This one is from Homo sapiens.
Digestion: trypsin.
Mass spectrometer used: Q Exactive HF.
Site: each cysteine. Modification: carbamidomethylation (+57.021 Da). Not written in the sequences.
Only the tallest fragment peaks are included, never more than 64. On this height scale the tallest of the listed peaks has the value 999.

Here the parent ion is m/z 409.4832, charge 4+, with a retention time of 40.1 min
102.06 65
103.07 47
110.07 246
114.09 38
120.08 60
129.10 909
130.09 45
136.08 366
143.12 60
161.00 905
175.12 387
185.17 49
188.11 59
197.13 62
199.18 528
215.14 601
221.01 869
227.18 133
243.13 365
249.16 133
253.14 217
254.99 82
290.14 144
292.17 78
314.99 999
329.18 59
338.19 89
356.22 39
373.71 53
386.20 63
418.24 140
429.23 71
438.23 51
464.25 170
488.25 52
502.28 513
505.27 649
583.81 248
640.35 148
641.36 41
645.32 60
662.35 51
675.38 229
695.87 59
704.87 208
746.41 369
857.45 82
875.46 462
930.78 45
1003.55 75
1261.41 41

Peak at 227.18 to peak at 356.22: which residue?
The separation is 129.04, consistent with glutamate (E) at residue mass 129.04.

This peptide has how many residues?
14 amino acid residues.

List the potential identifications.
LIELYKEAGISKDR
ID confidence: near certain

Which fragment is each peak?
imm. E = 102.06; imm. Y = 136.08; y1 = 175.12; a2 = 199.18; internal IE-CO = 215.14; b2 = 227.18; internal IE = 243.13; y4++ = 253.14; y2 = 290.14; internal YK = 292.17; internal KEA = 329.18; y6++ = 338.19; b3 = 356.22; y7++ = 373.71; internal KEAG = 386.20; y3 = 418.24; y8-H2O++ = 429.23; y8++ = 438.23; y9++ = 502.28; y4 = 505.27; y10++ = 583.81; y11++ = 640.35; y6 = 675.38; y12-H2O++ = 695.87; y12++ = 704.87; y7 = 746.41; y8-H2O = 857.45; y8 = 875.46; y9 = 1003.55

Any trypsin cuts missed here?
Total missed: 2 (after K6 and K12).